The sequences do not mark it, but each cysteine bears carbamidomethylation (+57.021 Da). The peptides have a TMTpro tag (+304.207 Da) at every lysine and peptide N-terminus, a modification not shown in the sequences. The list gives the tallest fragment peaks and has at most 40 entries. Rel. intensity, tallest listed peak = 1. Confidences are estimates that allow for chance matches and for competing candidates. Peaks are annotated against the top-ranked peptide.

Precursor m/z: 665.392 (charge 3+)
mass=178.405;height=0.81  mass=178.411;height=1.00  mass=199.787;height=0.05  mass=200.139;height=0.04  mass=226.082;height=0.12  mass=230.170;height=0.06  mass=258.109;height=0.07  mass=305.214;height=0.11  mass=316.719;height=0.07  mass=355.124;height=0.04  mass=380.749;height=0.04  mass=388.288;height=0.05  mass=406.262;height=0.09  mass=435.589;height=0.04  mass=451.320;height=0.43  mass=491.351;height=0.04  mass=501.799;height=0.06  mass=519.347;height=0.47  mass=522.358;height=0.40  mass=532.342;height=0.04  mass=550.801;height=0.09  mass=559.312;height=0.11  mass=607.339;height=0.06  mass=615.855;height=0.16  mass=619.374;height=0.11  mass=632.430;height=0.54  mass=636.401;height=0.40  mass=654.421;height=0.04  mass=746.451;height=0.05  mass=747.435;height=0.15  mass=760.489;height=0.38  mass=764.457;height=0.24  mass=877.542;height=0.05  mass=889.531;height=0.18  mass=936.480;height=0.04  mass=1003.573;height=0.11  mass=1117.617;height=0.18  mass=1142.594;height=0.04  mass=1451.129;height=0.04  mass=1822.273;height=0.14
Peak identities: y1+ = 451.32 | y2+ = 522.36 | y3+ = 636.40 | y4+ = 764.46 | y5+ = 877.54 | b1+ = 406.26 | b2+ = 519.35 | b3+ = 632.43 | b4+ = 760.49 | b5+ = 889.53 | b6+ = 1003.57 | b7+ = 1117.62 | y3-NH3+ = 619.37 | y4-H2O+ = 746.45 | y4-NH3+ = 747.44 | a2+ = 491.35 | int(QE) = 258.11 | tag ion = 305.21
Rank 1: TLLQENNLQNAK 99%
Elemental formula: C74[13C]14H150N20[15N]4O27
Share of listed intensity explained: 56%
Cleavages seen: 11 of 11
Species: Homo sapiens
Residues whose order the peaks leave open: none

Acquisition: The sample was prepared from Homo sapiens. Sample conditions: strain: HCT116; material: cell lysate; extract: soluble fraction after 48-58 °C heat gradient; multiplexed treatments: water control, O-acetyl-ADP-ribose, ADP-ribose, nicotinamide, NAD, AMP (1 mM each). The enzyme used for digestion was trypsin. Recorded with HCD fragmentation (instrument: Orbitrap Fusion Lumos).